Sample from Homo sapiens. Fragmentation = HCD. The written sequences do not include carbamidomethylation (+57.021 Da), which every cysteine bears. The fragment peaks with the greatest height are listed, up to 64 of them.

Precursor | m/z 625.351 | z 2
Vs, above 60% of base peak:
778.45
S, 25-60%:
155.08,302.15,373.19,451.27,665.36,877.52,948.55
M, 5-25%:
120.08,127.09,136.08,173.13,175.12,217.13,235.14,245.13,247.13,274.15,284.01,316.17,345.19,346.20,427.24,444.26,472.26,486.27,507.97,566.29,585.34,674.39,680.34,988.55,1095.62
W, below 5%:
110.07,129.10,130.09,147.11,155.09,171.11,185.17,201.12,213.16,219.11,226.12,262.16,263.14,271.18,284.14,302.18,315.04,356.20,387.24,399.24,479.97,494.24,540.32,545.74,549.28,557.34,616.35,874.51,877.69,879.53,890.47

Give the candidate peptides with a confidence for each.
GPFAVLVDYIR (prob. 0.99)

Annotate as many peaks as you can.
immonium F at 120.08, a2+ at 127.09, immonium Y at 136.08, b2+ at 155.08, int(AV) at 171.11, y1+ at 175.12, int(VL-CO) at 185.17, int(VL) at 213.16, int(PF-CO) at 217.13, int(FA) at 219.11, int(PF) at 245.13, y2-NH3+ at 271.18, a3+ at 274.15, b3-H2O+ at 284.14, b3+ at 302.15, int(PFA) at 316.17, a4+ at 345.19, b4+ at 373.19, a5+ at 444.26, y3+ at 451.27, b5+ at 472.26, a6+ at 557.34, y4+ at 566.29, b6+ at 585.34, p-H2O++ at 616.35, y5+ at 665.36, y6+ at 778.45, y7+ at 877.52, y8+ at 948.55, y9+ at 1095.62